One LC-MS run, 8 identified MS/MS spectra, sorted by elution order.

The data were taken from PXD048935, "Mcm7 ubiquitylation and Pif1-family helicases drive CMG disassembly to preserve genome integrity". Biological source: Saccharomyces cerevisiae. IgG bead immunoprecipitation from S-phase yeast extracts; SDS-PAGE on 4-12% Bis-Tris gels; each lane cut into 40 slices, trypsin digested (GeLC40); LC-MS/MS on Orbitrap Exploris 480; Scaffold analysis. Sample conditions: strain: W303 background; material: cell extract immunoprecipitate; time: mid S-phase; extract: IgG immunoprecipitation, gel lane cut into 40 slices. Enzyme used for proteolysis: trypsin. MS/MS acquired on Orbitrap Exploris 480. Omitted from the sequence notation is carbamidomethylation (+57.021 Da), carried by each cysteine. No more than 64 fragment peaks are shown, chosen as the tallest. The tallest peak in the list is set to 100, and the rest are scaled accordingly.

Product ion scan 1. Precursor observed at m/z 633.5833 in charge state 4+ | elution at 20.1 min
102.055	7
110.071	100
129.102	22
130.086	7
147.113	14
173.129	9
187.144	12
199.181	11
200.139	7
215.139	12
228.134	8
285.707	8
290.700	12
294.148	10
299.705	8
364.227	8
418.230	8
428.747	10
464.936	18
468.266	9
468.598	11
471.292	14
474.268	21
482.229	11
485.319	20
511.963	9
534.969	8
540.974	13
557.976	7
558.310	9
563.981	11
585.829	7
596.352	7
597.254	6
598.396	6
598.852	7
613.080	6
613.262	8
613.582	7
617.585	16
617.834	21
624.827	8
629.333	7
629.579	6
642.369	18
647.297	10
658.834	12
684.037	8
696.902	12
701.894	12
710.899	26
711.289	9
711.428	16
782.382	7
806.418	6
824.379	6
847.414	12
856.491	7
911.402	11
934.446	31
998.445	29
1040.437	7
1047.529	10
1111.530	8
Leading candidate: RLSKLEEINLSHLSSLNDSTM(ox)K 99%
Monoisotopic mass: 2530.3061 Da | Precursor error: -0.8 ppm
Marked peaks:
102.055	7	E immonium
110.071	100	H immonium
129.102	22	y1-H2O
130.086	7	y1-NH3
147.113	14	y1
173.129	9	n/a
187.144	12	n/a
199.181	11	n/a
200.139	7	b5(3+)
215.139	12	n/a
228.134	8	internal-IN
285.707	8	n/a
290.700	12	b5-H2O(2+)
294.148	10	y2
299.705	8	b5(2+)
364.227	8	b6(2+)
418.230	8	y4-CH4SO
428.747	10	b7(2+)
464.936	18	n/a
468.266	9	n/a
468.598	11	n/a
471.292	14	n/a
474.268	21	b12(3+)
482.229	11	y4
485.319	20	b4
511.963	9	b13(3+)
534.969	8	n/a
540.974	13	b14(3+)
557.976	7	n/a
558.310	9	n/a
563.981	11	n/a
585.829	7	n/a
596.352	7	n/a
597.254	6	y5
598.396	6	n/a
598.852	7	b10(2+)
613.080	6	n/a
613.262	8	n/a
613.582	7	n/a
617.585	16	p-CH4SO(4+)
617.834	21	p-CH4SO(4+) M+1
624.827	8	n/a
629.333	7	p-NH3(4+)
629.579	6	p-NH3(4+) M+1
642.369	18	b11(2+)
647.297	10	y6-CH4SO
658.834	12	n/a
684.037	8	b18(3+)
696.902	12	n/a
701.894	12	b12-H2O(2+)
710.899	26	b12(2+)
711.289	9	n/a
711.428	16	n/a
782.382	7	n/a
806.418	6	n/a
824.379	6	y7
847.414	12	y8-CH4SO
856.491	7	b7
911.402	11	n/a
934.446	31	y9-CH4SO
998.445	29	y9
1040.437	7	n/a
1047.529	10	y10-CH4SO
1111.530	8	y10

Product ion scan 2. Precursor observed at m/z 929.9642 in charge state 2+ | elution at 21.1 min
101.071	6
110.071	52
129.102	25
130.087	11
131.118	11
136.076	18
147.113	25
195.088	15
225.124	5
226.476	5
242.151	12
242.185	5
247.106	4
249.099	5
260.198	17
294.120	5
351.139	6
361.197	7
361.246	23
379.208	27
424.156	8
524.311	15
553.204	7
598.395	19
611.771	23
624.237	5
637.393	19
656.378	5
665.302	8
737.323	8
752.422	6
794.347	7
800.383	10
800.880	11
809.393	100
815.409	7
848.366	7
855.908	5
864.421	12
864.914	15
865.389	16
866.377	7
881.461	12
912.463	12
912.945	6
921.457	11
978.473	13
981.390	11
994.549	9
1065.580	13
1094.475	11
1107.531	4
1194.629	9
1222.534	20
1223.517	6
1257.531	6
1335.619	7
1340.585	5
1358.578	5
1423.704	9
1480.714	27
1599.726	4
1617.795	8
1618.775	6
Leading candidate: IQHGNDEAIEDLYTLK 99%
Monoisotopic mass: 1857.9109 Da | Precursor error: +1.6 ppm
Marked peaks:
101.071	6	Q immonium
110.071	52	H immonium
129.102	25	y1-H2O
130.087	11	y1-NH3
131.118	11	n/a
136.076	18	Y immonium
147.113	25	y1
195.088	15	internal-HG
225.124	5	b2-NH3
226.476	5	n/a
242.151	12	b2
242.185	5	y2-H2O
247.106	4	n/a
249.099	5	n/a
260.198	17	y2
294.120	5	n/a
351.139	6	n/a
361.197	7	b3-H2O
361.246	23	y3
379.208	27	b3
424.156	8	internal-HGND
524.311	15	y4
553.204	7	n/a
598.395	19	n/a
611.771	23	b11(2+)
624.237	5	n/a
637.393	19	y5
656.378	5	n/a
665.302	8	b6
737.323	8	n/a
752.422	6	y6
794.347	7	b7
800.383	10	b14(2+)
800.880	11	y14-NH3(2+)
809.393	100	y14(2+)
815.409	7	n/a
848.366	7	b8-NH3
855.908	5	n/a
864.421	12	n/a
864.914	15	y15-NH3(2+)
865.389	16	b8
866.377	7	n/a
881.461	12	y7
912.463	12	n/a
912.945	6	n/a
921.457	11	p-NH3(2+)
978.473	13	b9
981.390	11	n/a
994.549	9	y8
1065.580	13	y9
1094.475	11	n/a
1107.531	4	n/a
1194.629	9	y10
1222.534	20	b11
1223.517	6	n/a
1257.531	6	n/a
1335.619	7	b12
1340.585	5	n/a
1358.578	5	n/a
1423.704	9	y12
1480.714	27	y13
1599.726	4	b14
1617.795	8	y14
1618.775	6	n/a

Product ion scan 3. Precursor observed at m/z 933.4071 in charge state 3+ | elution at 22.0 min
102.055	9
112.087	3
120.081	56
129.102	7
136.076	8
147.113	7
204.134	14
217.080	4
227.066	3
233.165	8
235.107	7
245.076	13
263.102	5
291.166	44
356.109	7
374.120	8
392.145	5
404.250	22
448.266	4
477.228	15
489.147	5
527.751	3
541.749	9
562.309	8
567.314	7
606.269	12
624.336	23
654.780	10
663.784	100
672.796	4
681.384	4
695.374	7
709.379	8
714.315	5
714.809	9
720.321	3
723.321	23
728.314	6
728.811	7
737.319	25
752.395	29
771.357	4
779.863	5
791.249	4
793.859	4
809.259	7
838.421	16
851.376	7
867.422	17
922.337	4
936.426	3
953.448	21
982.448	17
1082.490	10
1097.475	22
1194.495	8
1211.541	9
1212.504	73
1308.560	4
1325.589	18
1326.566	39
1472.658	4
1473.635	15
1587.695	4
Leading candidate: RKYNFEDEEDFIDDDDGAGYISGK 99%
Monoisotopic mass: 2797.1991 Da | Precursor error: +0.1 ppm
Marked peaks:
102.055	9	E immonium
112.087	3	R-NH3 immonium
120.081	56	F immonium
129.102	7	y1-H2O
136.076	8	Y immonium
147.113	7	y1
204.134	14	y2
217.080	4	internal-ED-CO
227.066	3	internal-ED-H2O
233.165	8	n/a
235.107	7	internal-DF-CO
245.076	13	internal-ED
263.102	5	internal-DF
291.166	44	y3
356.109	7	internal-EDE-H2O
374.120	8	internal-EDE
392.145	5	internal-FED
404.250	22	y4
448.266	4	b3
477.228	15	b7(2+)
489.147	5	internal-DEED
527.751	3	n/a
541.749	9	b8(2+)
562.309	8	b4
567.314	7	y5
606.269	12	b9(2+)
624.336	23	y6
654.780	10	b10-H2O(2+)
663.784	100	b10(2+)
672.796	4	n/a
681.384	4	a5
695.374	7	y7
709.379	8	b5
714.315	5	n/a
714.809	9	n/a
720.321	3	n/a
723.321	23	n/a
728.314	6	b11-H2O(2+)
728.811	7	b11-NH3(2+)
737.319	25	b11(2+)
752.395	29	y8
771.357	4	n/a
779.863	5	n/a
791.249	4	n/a
793.859	4	b12(2+)
809.259	7	n/a
838.421	16	b6
851.376	7	b13(2+)
867.422	17	y9
922.337	4	n/a
936.426	3	b7-NH3
953.448	21	b7
982.448	17	y10
1082.490	10	b8
1097.475	22	y11
1194.495	8	n/a
1211.541	9	b9
1212.504	73	y12
1308.560	4	b10-H2O
1325.589	18	y13
1326.566	39	b10
1472.658	4	y14
1473.635	15	b11
1587.695	4	y15

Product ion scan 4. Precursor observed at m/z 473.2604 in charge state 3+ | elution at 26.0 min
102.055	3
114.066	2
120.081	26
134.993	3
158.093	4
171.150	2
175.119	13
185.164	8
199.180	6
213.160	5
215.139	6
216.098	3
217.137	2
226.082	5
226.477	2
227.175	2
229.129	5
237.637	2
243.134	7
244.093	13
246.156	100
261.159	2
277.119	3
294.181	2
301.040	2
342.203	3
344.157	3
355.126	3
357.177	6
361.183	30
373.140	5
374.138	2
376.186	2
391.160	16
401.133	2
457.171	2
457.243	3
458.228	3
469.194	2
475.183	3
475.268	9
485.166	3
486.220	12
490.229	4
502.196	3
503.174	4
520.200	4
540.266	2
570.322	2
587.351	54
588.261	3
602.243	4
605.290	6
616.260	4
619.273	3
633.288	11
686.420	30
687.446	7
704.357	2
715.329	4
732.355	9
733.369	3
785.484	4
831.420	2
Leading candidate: LENEFVVLLDAR 99%
Monoisotopic mass: 1416.7613 Da | Precursor error: -1.3 ppm
Marked peaks:
102.055	3	E immonium
114.066	2	n/a
120.081	26	F immonium
134.993	3	n/a
158.093	4	y1-NH3
171.150	2	n/a
175.119	13	y1
185.164	8	internal-VL-CO
199.180	6	internal-LL-CO
213.160	5	internal-VL
215.139	6	a2
216.098	3	internal-EN-CO
217.137	2	n/a
226.082	5	internal-EN-H2O
226.477	2	n/a
227.175	2	internal-LL
229.129	5	y2-NH3
237.637	2	y4(2+)
243.134	7	b2
244.093	13	internal-EN
246.156	100	y2
261.159	2	n/a
277.119	3	internal-EF
294.181	2	y5(2+)
301.040	2	n/a
342.203	3	internal-LLD
344.157	3	y3-NH3
355.126	3	n/a
357.177	6	b3
361.183	30	y3
373.140	5	n/a
374.138	2	n/a
376.186	2	internal-EFV
391.160	16	internal-NEF
401.133	2	n/a
457.171	2	n/a
457.243	3	y4-NH3
458.228	3	a4
469.194	2	b4-NH3
475.183	3	n/a
475.268	9	n/a
485.166	3	n/a
486.220	12	b4
490.229	4	internal-NEFV
502.196	3	n/a
503.174	4	n/a
520.200	4	internal-ENEF
540.266	2	n/a
570.322	2	y5-NH3
587.351	54	y5
588.261	3	n/a
602.243	4	n/a
605.290	6	a5
616.260	4	b5-NH3
619.273	3	n/a
633.288	11	b5
686.420	30	y6
687.446	7	n/a
704.357	2	a6
715.329	4	b6-NH3
732.355	9	b6
733.369	3	n/a
785.484	4	y7
831.420	2	b7

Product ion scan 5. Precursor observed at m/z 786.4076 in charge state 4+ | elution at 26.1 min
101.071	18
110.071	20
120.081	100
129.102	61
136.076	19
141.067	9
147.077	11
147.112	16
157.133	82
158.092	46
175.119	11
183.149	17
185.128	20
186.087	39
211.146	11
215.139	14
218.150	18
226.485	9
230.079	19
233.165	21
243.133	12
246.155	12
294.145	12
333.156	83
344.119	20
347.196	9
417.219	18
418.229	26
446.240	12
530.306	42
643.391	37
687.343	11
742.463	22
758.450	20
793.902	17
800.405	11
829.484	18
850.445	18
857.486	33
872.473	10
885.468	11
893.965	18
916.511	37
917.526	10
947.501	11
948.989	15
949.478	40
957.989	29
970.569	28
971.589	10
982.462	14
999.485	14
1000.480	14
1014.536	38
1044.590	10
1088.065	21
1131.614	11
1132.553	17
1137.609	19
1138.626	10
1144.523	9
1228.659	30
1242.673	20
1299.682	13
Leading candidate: AIDNNMPLPTKEIDYKDDVLDVILNQR 99%
Monoisotopic mass: 3141.6016 Da | Precursor error: -0.1 ppm
Marked peaks:
101.071	18	Q immonium
110.071	20	n/a
120.081	100	n/a
129.102	61	n/a
136.076	19	Y immonium
141.067	9	n/a
147.077	11	n/a
147.112	16	n/a
157.133	82	a2
158.092	46	y1-NH3
175.119	11	y1
183.149	17	n/a
185.128	20	b2
186.087	39	n/a
211.146	11	n/a
215.139	14	n/a
218.150	18	n/a
226.485	9	n/a
230.079	19	n/a
233.165	21	n/a
243.133	12	n/a
246.155	12	n/a
294.145	12	n/a
333.156	83	n/a
344.119	20	internal-DNN
347.196	9	n/a
417.219	18	y3
418.229	26	n/a
446.240	12	n/a
530.306	42	y4
643.391	37	y5
687.343	11	n/a
742.463	22	y6
758.450	20	n/a
793.902	17	n/a
800.405	11	n/a
829.484	18	n/a
850.445	18	n/a
857.486	33	y7
872.473	10	y22(3+)
885.468	11	n/a
893.965	18	n/a
916.511	37	n/a
917.526	10	n/a
947.501	11	b25(3+)
948.989	15	n/a
949.478	40	n/a
957.989	29	n/a
970.569	28	y8
971.589	10	n/a
982.462	14	n/a
999.485	14	n/a
1000.480	14	n/a
1014.536	38	n/a
1044.590	10	n/a
1088.065	21	n/a
1131.614	11	n/a
1132.553	17	n/a
1137.609	19	y19(2+)
1138.626	10	n/a
1144.523	9	n/a
1228.659	30	n/a
1242.673	20	y21(2+)
1299.682	13	y11

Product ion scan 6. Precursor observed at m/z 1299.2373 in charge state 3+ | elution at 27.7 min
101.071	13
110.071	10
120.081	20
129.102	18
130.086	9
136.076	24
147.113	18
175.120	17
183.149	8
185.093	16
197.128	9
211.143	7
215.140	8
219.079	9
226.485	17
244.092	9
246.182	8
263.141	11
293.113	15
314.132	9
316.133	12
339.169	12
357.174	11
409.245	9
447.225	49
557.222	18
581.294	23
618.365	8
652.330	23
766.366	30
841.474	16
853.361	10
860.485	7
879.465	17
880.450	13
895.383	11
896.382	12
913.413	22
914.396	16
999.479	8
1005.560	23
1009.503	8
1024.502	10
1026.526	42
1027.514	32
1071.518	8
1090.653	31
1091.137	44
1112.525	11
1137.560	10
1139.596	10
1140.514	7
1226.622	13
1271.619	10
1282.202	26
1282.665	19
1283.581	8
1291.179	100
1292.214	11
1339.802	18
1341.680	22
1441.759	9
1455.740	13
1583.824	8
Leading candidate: EINPDTNEPFDGDEGFQDEYEIDSIFLNAGDYVK 90%
Monoisotopic mass: 3894.6908 Da | Precursor error: -0.2 ppm
Marked peaks:
101.071	13	Q immonium
110.071	10	n/a
120.081	20	F immonium
129.102	18	y1-H2O
130.086	9	y1-NH3
136.076	24	Y immonium
147.113	18	y1
175.120	17	n/a
183.149	8	n/a
185.093	16	n/a
197.128	9	n/a
211.143	7	n/a
215.140	8	a2
219.079	9	n/a
226.485	17	n/a
244.092	9	internal-AGD
246.182	8	y2
263.141	11	n/a
293.113	15	n/a
314.132	9	n/a
316.133	12	n/a
339.169	12	b3-H2O
357.174	11	b3
409.245	9	y3
447.225	49	n/a
557.222	18	internal-PDTNE
581.294	23	y5
618.365	8	n/a
652.330	23	y6
766.366	30	y7
841.474	16	n/a
853.361	10	n/a
860.485	7	n/a
879.465	17	y8
880.450	13	n/a
895.383	11	b8-H2O
896.382	12	b8-H2O M+1
913.413	22	n/a
914.396	16	n/a
999.479	8	n/a
1005.560	23	n/a
1009.503	8	y9-NH3
1024.502	10	n/a
1026.526	42	y9
1027.514	32	n/a
1071.518	8	n/a
1090.653	31	n/a
1091.137	44	n/a
1112.525	11	n/a
1137.560	10	n/a
1139.596	10	y10
1140.514	7	n/a
1226.622	13	y11
1271.619	10	n/a
1282.202	26	n/a
1282.665	19	n/a
1283.581	8	n/a
1291.179	100	n/a
1292.214	11	n/a
1339.802	18	n/a
1341.680	22	y12
1441.759	9	n/a
1455.740	13	n/a
1583.824	8	y14

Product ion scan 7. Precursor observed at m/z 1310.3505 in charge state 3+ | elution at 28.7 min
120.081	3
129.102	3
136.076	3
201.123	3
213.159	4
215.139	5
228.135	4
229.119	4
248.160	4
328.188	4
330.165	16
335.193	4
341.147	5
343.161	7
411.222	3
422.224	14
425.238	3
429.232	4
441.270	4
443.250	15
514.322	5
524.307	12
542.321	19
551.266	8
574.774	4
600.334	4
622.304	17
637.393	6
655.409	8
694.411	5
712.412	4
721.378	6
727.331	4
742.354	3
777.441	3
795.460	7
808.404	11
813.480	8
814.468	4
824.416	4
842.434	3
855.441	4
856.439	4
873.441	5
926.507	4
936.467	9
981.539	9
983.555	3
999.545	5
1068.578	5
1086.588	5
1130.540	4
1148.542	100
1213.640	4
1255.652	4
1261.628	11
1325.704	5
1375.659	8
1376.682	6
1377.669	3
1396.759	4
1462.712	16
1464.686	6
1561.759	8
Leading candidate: TLDLVLGTWSGSIAIVQNLAESVVSNIPDQSVAESSTK 99%
Monoisotopic mass: 3928.0317 Da | Precursor error: -0.5 ppm
Marked peaks:
120.081	3	n/a
129.102	3	y1-H2O
136.076	3	n/a
201.123	3	internal-SI
213.159	4	internal-LV
215.139	5	b2
228.135	4	internal-VQ
229.119	4	internal-LD
248.160	4	y2
328.188	4	internal-DLV
330.165	16	b3
335.193	4	y3
341.147	5	internal-PDQ
343.161	7	n/a
411.222	3	n/a
422.224	14	y4
425.238	3	b4-H2O
429.232	4	n/a
441.270	4	internal-LDLV
443.250	15	b4
514.322	5	a5
524.307	12	b5-H2O
542.321	19	b5
551.266	8	y5
574.774	4	y11(2+)
600.334	4	n/a
622.304	17	y6
637.393	6	b6-H2O
655.409	8	b6
694.411	5	b7-H2O
712.412	4	b7
721.378	6	y7
727.331	4	n/a
742.354	3	n/a
777.441	3	n/a
795.460	7	b8-H2O
808.404	11	y8
813.480	8	b8
814.468	4	n/a
824.416	4	n/a
842.434	3	n/a
855.441	4	n/a
856.439	4	n/a
873.441	5	n/a
926.507	4	n/a
936.467	9	y9
981.539	9	b9-H2O
983.555	3	n/a
999.545	5	b9
1068.578	5	b10-H2O
1086.588	5	b10
1130.540	4	y11-H2O
1148.542	100	y11
1213.640	4	n/a
1255.652	4	n/a
1261.628	11	y12
1325.704	5	b13-H2O
1375.659	8	y13
1376.682	6	n/a
1377.669	3	n/a
1396.759	4	b14-H2O
1462.712	16	y14
1464.686	6	n/a
1561.759	8	y15

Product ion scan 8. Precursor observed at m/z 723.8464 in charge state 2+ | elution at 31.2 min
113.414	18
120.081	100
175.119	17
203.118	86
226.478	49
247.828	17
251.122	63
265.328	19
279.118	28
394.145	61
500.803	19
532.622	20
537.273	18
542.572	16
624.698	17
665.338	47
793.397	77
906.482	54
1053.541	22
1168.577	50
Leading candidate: FMDFLQQNFTR 99%
Monoisotopic mass: 1445.6762 Da | Precursor error: +1.4 ppm
Marked peaks:
113.414	18	n/a
120.081	100	F immonium
175.119	17	y1
203.118	86	n/a
226.478	49	n/a
247.828	17	n/a
251.122	63	a2
265.328	19	n/a
279.118	28	b2
394.145	61	b3
500.803	19	n/a
532.622	20	n/a
537.273	18	y4
542.572	16	n/a
624.698	17	n/a
665.338	47	y5
793.397	77	y6
906.482	54	y7
1053.541	22	y8
1168.577	50	y9